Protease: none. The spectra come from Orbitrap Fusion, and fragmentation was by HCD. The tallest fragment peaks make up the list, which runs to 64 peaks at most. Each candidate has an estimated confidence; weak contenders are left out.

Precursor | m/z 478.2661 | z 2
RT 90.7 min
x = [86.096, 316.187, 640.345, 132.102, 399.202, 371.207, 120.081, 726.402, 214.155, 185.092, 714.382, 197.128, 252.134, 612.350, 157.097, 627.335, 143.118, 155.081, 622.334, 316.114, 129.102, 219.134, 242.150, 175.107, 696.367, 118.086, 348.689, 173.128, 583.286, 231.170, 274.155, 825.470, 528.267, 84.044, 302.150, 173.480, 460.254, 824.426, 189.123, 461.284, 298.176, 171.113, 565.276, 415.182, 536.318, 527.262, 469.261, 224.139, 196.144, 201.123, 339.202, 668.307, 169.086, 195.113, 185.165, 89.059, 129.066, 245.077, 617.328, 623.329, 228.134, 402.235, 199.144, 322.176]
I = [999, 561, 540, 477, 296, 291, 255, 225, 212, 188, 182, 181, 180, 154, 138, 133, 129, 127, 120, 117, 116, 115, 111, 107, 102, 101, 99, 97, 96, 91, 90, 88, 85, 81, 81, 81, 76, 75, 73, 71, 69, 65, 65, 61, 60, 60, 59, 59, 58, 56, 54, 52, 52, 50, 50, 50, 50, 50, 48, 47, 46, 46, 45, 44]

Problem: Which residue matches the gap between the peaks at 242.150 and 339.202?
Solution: They sit 97.052 apart, and that matches proline (P) (residue mass 97.053).

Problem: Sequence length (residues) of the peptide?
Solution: 9 residues.

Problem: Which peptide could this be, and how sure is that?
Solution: QLPPGFPSI
Posterior probability: 0.99
Alternatives: none close

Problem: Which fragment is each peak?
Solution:
| m/z | ion |
|---|---|
| 132.10 | y1 +I |
| 219.13 | y2 +S |
| 316.19 | y3 +P |
| 617.33 | y6 +PGF |
| 714.38 | y7 +P |
| 242.15 | b2 +QL |
| 339.20 | b3 +P |
| 640.35 | b6 +PGF |
| 824.43 | b8 +PS |
| 201.12 | y2-H2O |
| 298.18 | y3-H2O |
| 696.37 | y7-H2O |
| 224.14 | b2-H2O |
| 322.18 | b3-NH3 |
| 622.33 | b6-H2O |
| 214.16 | a2 |
| 612.35 | a6 |
| 469.26 | prec-H2O^2 |
| 155.08 | int(PG) |
| 157.10 | int(PS-CO) |
| 185.09 | int(PS) |
| 195.11 | int(PP) |
| 252.13 | int(PPG) |
| 302.15 | int(PGF) |
| 399.20 | int(PPGF) |
| 583.29 | int(PPGFPS) |
| 84.04 | Imm-Q-NH3 |
| 86.10 | Imm-L/I |
| 120.08 | Imm-F |